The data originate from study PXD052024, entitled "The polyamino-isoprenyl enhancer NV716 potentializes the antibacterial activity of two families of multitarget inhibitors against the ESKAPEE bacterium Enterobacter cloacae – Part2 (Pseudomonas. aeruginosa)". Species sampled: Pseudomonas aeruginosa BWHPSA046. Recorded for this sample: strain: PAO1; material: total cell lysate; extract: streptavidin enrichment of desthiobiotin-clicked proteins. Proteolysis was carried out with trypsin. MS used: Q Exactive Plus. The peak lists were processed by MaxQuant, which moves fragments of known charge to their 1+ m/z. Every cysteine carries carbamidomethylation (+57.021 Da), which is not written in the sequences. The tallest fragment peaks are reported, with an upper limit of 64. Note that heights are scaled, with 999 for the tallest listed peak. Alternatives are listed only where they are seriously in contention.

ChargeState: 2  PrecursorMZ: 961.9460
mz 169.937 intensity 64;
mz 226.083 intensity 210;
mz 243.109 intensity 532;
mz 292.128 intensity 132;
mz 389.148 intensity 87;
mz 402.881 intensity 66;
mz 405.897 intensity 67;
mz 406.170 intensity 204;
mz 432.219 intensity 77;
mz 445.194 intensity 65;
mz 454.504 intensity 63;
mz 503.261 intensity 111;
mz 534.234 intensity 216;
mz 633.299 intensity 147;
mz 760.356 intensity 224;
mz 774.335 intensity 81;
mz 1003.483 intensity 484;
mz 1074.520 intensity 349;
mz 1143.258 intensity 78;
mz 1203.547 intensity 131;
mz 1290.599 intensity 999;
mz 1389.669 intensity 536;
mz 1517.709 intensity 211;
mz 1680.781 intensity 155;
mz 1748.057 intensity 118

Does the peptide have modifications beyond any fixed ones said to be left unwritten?
No, none.

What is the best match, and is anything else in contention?
1. NQYQVSEAGSVQEAQER (0.99)

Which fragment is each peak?
1290.599 -> y12; 1389.669 -> y13; 243.109 -> b2; 1003.483 -> y9; 1074.520 -> y10; 760.356 -> y6; 534.234 -> b4; 1517.709 -> y14; 226.083 -> b2-NH3; 406.170 -> b3; 1680.781 -> y15; 633.299 -> b5; 292.128 -> internal-QY; 1203.547 -> y11; 503.261 -> y4; 389.148 -> b3-NH3; 432.219 -> y3

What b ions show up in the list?
b2, b3, b4 and b5.

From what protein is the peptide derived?
Alginate biosynthesis transcriptional regulatory protein AlgB (cbrB, A0A072ZJX6), residues 24 to 40 (other genes whose proteins hold it: 3).

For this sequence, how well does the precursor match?
Compared with the calculated m/z (961.9456), the error amounts to +0.4 ppm.

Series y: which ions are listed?
y3, y4, y6, y9, y10, y11, y12, y13, y14 and y15.